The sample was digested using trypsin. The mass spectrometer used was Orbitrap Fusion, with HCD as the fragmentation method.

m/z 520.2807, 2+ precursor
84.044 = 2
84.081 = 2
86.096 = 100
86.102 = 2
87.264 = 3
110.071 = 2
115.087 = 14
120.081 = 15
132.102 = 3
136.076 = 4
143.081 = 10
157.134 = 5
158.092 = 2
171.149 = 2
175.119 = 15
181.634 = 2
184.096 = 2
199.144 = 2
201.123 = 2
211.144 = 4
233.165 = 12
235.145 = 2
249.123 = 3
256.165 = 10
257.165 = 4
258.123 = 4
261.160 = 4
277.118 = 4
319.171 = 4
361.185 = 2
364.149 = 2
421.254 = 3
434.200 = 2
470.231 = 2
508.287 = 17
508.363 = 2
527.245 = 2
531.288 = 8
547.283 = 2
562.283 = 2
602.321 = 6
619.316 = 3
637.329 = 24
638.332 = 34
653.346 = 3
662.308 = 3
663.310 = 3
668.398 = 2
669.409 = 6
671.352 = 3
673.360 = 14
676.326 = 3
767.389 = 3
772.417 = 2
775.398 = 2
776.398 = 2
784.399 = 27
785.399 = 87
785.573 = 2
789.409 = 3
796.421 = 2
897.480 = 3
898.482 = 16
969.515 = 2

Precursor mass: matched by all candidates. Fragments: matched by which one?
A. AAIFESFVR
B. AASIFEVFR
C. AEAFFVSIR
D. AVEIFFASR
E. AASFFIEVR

Select A (AAIFESFVR).

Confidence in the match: near certain
Identified fragments: 175.119 (y1); 421.254 (y3); 508.287 (y4); 637.329 (y5); 319.171 (y5(2+)); 784.399 (y6); 897.480 (y7); 143.081 (b2); 256.165 (b3); 158.092 (y1-17); 115.087 (a2); 233.165 (internal IF-28); 249.123 (internal FE-28); 261.160 (internal IF); 277.118 (internal FE); 364.149 (internal FES); 84.044 (imm. E-18); 86.096 (imm. L/I); 120.081 (imm. F)
Another precursor seems to contribute: TRPDLSILDLDSGR (3+, m/z 519.94): 434.200 (y4); 547.283 (y5); 662.308 (y6); 775.398 (y7)